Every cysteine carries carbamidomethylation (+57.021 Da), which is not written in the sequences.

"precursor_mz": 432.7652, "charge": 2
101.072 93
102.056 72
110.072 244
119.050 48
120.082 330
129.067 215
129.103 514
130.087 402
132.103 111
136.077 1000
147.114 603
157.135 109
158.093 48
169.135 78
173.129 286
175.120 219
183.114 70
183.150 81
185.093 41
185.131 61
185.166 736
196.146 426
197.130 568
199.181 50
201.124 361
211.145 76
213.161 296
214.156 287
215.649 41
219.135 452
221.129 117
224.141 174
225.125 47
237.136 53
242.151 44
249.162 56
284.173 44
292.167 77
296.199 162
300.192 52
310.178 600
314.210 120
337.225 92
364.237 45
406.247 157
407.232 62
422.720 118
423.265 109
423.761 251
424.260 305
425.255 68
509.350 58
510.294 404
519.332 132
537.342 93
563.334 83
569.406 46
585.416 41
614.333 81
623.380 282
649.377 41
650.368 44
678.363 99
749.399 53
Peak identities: 147.114 = y1; 310.178 = y2; 423.265 = y3; 510.294 = y4; 623.380 = y5; 242.151 = b2; 129.103 = y1-H2O; 130.087 = y1-NH3; 292.167 = y2-H2O; 224.141 = b2-H2O; 225.125 = b2-NH3; 337.225 = b3-H2O; 424.260 = b4-H2O; 537.342 = b5-H2O; 101.072 = a1; 214.156 = a2; 423.761 = prec-H2O 2+; 296.199 = internal ILS-H2O; 314.210 = internal ILS; 136.077 = immonium Y
Potential peptides:
1) QILSLYK	99%
Modifications: none; Molecular formula: C41H69N9O11; Monoisotopic mass: 863.5117 Da; Intensity explained: 47%; Bond coverage: 5 of 6; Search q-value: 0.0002; Source protein: Complex 1 LYR protein domain-containing protein (CAALFM_C405820WA, A0A1D8PMF5); Taxon: Candida albicans; Precursor neutral mass: 863.516 Da; Residues the ladder does not order: Q1-I2

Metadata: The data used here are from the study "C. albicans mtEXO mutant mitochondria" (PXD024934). Sample origin: Candida albicans. Isolated mitochondria; filter-aided sample preparation with trypsin digestion on 30 kDa spin filters; LC-MS/MS on an LTQ Orbitrap Elite. Sample details: material: isolated mitochondria; extract: FASP trypsin digest. Digestion: trypsin. The peptide ions were fragmented by HCD; the mass spectrometer was LTQ Orbitrap Elite.